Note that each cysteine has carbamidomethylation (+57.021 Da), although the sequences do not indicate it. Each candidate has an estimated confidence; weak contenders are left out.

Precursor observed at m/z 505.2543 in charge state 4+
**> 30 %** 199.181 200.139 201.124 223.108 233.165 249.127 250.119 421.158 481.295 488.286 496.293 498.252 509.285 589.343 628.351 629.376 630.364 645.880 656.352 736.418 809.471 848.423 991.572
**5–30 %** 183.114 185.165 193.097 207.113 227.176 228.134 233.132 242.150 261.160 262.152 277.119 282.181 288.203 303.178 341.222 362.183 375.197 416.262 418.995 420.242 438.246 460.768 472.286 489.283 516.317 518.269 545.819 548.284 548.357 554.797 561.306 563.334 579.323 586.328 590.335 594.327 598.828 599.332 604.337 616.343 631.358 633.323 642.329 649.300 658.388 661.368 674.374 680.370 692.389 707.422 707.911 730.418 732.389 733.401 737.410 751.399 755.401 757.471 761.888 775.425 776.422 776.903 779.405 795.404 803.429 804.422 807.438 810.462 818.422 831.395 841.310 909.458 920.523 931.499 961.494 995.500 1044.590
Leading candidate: RPPSAFFLFCSEYRP(ox)K (prob. 25%)
Annotated peaks: 242.150 y2-H2O; 416.262 y3; 420.242 b4-H2O; 438.246 b4; 509.285 b5; 579.323 y4; 656.352 b6; 775.425 a7; 795.404 y6; 803.429 b7

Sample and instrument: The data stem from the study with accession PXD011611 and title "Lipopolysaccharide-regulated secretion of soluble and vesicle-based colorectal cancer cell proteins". The sample was taken from Homo sapiens. Conditions of this sample: health: colorectal cancer. Digestion: trypsin. Mass spectrometer: Q Exactive. Fragmentation method: HCD.